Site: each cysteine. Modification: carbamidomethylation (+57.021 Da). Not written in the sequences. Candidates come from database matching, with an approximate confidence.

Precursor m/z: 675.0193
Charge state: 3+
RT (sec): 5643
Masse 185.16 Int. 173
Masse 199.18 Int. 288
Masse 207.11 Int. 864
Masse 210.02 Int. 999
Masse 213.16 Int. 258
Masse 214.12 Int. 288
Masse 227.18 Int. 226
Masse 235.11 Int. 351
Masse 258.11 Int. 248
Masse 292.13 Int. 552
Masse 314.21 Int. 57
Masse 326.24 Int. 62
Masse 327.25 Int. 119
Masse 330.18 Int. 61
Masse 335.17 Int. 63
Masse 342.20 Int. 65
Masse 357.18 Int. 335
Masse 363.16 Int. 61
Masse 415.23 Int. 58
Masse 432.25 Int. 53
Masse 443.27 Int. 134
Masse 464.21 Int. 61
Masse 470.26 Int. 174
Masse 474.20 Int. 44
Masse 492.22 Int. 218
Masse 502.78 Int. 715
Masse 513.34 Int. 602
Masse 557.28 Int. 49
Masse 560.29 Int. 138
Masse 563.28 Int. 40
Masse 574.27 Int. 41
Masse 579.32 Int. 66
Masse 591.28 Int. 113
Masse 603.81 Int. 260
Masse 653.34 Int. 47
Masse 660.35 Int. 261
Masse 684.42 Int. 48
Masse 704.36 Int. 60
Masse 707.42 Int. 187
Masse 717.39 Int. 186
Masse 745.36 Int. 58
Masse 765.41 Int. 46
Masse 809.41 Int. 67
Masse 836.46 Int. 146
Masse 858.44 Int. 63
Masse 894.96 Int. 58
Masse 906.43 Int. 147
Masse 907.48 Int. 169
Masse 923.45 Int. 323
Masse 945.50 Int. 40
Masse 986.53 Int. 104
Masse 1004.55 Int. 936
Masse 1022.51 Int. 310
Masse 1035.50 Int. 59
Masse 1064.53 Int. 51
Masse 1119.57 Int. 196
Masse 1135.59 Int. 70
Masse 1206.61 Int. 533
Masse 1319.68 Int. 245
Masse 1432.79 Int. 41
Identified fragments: 1004.55 -> y10, 207.11 -> a2, 502.78 -> y10++, 513.34 -> y5, 292.13 -> b3, 1206.61 -> y12, 235.11 -> b2, 357.18 -> int GAEV, 199.18 -> int IL-CO, 660.35 -> y13++, 603.81 -> y12++, 213.16 -> int VI, 258.11 -> int GAE, 1319.68 -> y13, 227.18 -> int IL, 492.22 -> b5, 1119.57 -> y11, 707.42 -> y7, 185.16 -> int VI-CO, 907.48 -> y9, 836.46 -> y8, 560.29 -> y11++, 591.28 -> b6, 986.53 -> y10-H2O, 342.20 -> int EVI, 335.17 -> a4, 326.24 -> int VIL, 464.21 -> a5, 363.16 -> b4, 704.36 -> b7, 894.96 -> y18++, 314.21 -> int ILS, 474.20 -> b5-H2O, 1432.79 -> y14, 563.28 -> a6
What it could be:
1. AYGAEVILSDPAEGHPGVIK [low]
2. AYGAEVILSDPAEGHPGIVK [very low]
More than one sequence is compatible with the scan.
Neutral mass: 2022.036 Da

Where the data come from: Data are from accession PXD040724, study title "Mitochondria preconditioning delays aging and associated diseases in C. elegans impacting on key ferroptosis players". Derived from Caenorhabditis elegans. Proteins were subjected to digestion with trypsin. Instrument: Q Exactive.